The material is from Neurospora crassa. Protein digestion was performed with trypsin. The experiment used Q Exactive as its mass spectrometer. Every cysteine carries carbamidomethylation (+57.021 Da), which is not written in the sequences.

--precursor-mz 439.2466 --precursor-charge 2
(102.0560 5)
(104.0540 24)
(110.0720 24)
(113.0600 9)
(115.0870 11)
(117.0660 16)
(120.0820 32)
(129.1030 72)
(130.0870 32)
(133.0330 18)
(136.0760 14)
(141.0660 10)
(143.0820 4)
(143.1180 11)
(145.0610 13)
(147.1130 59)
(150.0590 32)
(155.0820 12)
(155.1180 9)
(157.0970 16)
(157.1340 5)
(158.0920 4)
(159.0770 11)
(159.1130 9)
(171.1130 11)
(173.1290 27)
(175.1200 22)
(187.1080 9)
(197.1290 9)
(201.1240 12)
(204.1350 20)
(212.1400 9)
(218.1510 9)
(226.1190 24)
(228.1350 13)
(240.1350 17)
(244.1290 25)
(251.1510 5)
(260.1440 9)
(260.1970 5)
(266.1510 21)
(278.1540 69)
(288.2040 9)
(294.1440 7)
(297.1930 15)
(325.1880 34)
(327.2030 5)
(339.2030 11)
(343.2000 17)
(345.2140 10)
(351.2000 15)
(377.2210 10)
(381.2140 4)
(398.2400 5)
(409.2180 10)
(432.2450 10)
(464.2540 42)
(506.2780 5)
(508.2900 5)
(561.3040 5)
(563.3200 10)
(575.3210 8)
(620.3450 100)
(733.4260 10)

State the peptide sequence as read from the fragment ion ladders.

The precursor's neutral mass is 876.479 Da, given m/z 439.2466 and charge 2+.

Stepping through the y ions from the C-terminus, beginning from water plus a proton (19.018):
y1 147.1130: +128.0952 = K
y2 278.1540: +131.0410 = M
y3 377.2210: +99.0670 = V
y4 464.2540: +87.0330 = S
y5 563.3200: +99.0660 = V
y6 620.3450: +57.0250 = G
y7 733.4260: +113.0810 = L/I
MH+ exceeds the last y ion by 144.06, corresponding to perhaps G + S (order unknown)

These steps get as far as [144.06 Da]LGVSVMK, leaving the gaps open. I and L are not distinguished.

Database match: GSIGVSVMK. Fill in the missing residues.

The gap of 144.06 is GS, calculated 144.053.
Peptide mass: 876.474 Da (calculated).

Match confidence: very high, 99%
Peak assignments: 620.3450: y6; 129.1030: y1-H2O; 278.1540: y2; 147.1130: y1; 464.2540: y4; 130.0870: y1-NH3; 244.1290: int(GVS); 104.0540: imm(M); 226.1190: int(GVS-H2O); 343.2000: int(GVSV); 240.1350: b3-H2O; 117.0660: a2; 145.0610: b2; 563.3200: y5; 377.2210: y3; 733.4260: y7; 260.1440: y2-H2O